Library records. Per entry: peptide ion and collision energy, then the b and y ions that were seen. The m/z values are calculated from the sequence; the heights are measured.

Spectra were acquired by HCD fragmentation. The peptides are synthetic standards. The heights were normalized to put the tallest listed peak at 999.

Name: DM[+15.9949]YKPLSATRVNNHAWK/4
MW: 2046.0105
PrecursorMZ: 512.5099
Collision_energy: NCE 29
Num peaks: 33
147.113 127 y1+
219.115 36 y5+++
257.130 17 y6+++
263.070 246 b2+
271.148 47 y4++
277.618 17 b4++
326.144 25 b5++
333.192 145 y2+
382.686 40 b6++
399.548 30 y10+++
404.229 121 y3+
426.133 60 b3+
428.558 93 y11+++
498.604 435 y13+++
541.302 188 y14+++
548.603 91 b14+++
554.228 20 b4+
563.299 173 y9++
572.283 80 b15+++
590.295 60 b10++
595.657 282 y15+++
598.818 265 y10++
639.829 43 b11++
642.334 991 y11++
644.668 55 y16+++
651.281 69 b5+
655.331 22 y5+
696.851 31 b12++
698.876 161 y12++
747.402 999 y13++
753.872 125 b13++
764.365 18 b6+
851.397 16 b7+

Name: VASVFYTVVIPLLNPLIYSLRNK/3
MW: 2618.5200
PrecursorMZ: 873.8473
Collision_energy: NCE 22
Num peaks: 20
147.113 56 y1+
171.113 54 b2+
258.145 54 b3+
357.213 81 b4+
504.282 164 b5+
667.345 98 b6+
768.393 57 b7+
770.964 572 y13++
827.506 481 y14++
867.461 351 b8+
877.040 999 y15++
926.575 419 y16++
966.529 63 b9+
977.098 613 y17++
1058.630 591 y18++
1132.164 456 y19++
1181.698 80 y20++
1217.700 49 y10+
1225.214 76 y21++
1540.921 58 y13+

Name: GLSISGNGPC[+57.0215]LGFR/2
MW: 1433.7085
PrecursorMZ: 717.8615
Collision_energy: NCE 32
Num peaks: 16
171.113 217 b2+
175.119 135 y1+
258.145 354 b3+
322.187 40 y2+
379.209 189 y3+
458.261 24 b5+
492.293 75 y4+
589.293 24 y11++
689.351 32 y13++
749.376 230 y6+
806.398 398 y7+
920.441 202 y8+
977.462 497 y9+
1064.494 999 y10+
1177.578 106 y11+
1264.610 94 y12+

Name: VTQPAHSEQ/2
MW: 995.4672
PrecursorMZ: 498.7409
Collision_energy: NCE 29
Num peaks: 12
147.076 152 y1+
201.123 178 b2+
329.182 10 b3+
334.654 34 y6++
363.151 23 y3+
449.207 25 y8++
500.210 144 y4+
571.247 54 y5+
668.300 999 y6+
796.358 78 y7+
850.405 31 b8+
897.406 111 y8+

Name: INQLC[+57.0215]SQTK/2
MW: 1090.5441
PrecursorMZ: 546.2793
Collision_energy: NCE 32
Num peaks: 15
147.113 118 y1+
228.134 465 b2+
248.160 217 y2+
312.145 35 y5++
356.193 414 b3+
376.219 86 y3+
432.716 34 y7++
463.251 378 y4+
469.277 72 b4+
489.737 122 y8++
623.282 999 y5+
629.308 19 b5+
736.366 853 y6+
864.424 616 y7+
978.467 559 y8+

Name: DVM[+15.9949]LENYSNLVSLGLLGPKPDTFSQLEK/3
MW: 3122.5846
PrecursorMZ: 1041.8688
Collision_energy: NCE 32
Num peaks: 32
147.113 55 y1+
215.103 221 b2+
276.155 62 y2+
362.138 999 b3+
389.239 96 y3+
475.222 154 b4+
517.298 16 y4+
604.265 74 b5+
673.851 52 y12++
718.308 29 b6+
730.393 35 y13++
751.398 21 y6+
786.935 16 y14++
815.446 56 y15++
852.446 91 y7+
871.988 32 y16++
881.371 47 b7+
915.504 112 y17++
965.038 84 y18++
1021.580 64 y19++
1064.526 151 y9+
1078.602 65 y20++
1122.118 121 y21++
1203.649 66 y22++
1260.671 68 y23++
1289.674 83 y11+
1325.192 25 y24++
1346.695 185 y12+
1459.779 60 y13+
1572.863 25 y14+
1629.885 58 y15+
1830.001 38 y17+

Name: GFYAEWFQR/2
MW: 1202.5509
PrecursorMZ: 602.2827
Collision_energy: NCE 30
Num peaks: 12
175.119 323 y1+
205.097 286 b2+
303.178 144 y2+
368.160 455 b3+
439.198 96 b4+
450.246 413 y3+
500.238 119 y7++
568.240 35 b5+
636.325 752 y4+
765.368 823 y5+
836.405 999 y6+
999.468 433 y7+

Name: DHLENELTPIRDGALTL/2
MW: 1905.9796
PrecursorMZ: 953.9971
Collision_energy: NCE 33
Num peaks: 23
132.102 11 y1+
233.150 49 y2+
253.093 999 b2+
366.177 406 b3+
495.220 148 b4+
609.263 66 b5+
717.355 15 b12++
738.305 130 b6+
745.420 37 y7+
745.865 30 b13++
781.384 79 b14++
837.926 31 b15++
851.389 49 b7+
858.504 10 y8+
888.450 24 b16++
896.484 22 y16++
952.437 33 b8+
955.557 256 y9+
1056.605 121 y10+
1169.689 85 y11+
1298.731 34 y12+
1412.774 59 y13+
1541.817 34 y14+

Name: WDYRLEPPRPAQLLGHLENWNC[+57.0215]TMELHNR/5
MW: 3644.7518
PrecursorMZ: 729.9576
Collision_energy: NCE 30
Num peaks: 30
175.119 274 y1+
213.614 284 y3++
270.156 166 y4++
289.162 350 y2+
334.677 104 y5++
400.198 241 y6++
426.221 641 y3+
450.721 163 y7++
503.925 76 b12+++
530.737 135 y8++
539.305 618 y4+
587.758 68 y9++
607.309 137 b9++
618.611 78 y14+++
644.008 490 b16+++
668.347 999 y5+
681.702 115 b17+++
724.716 657 b18+++
734.362 90 b5+
755.383 222 b12++
762.731 713 b19+++
799.388 929 y6+
811.926 318 b13++
824.757 300 b20+++
858.883 126 y13++
862.772 384 b21+++
868.468 328 b14++
896.978 553 b15++
900.436 492 y7+
965.508 314 b16++

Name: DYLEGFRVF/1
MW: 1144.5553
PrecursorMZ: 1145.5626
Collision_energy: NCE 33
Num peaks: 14
166.086 21 y1+
265.155 34 y2+
279.098 280 b2+
392.182 190 b3+
421.256 53 y3+
521.224 66 b4+
578.246 93 b5+
625.346 651 y5+
725.314 48 b6+
754.388 41 y6+
867.472 44 y7+
881.415 341 b7+
980.484 90 b8+
1030.536 999 y8+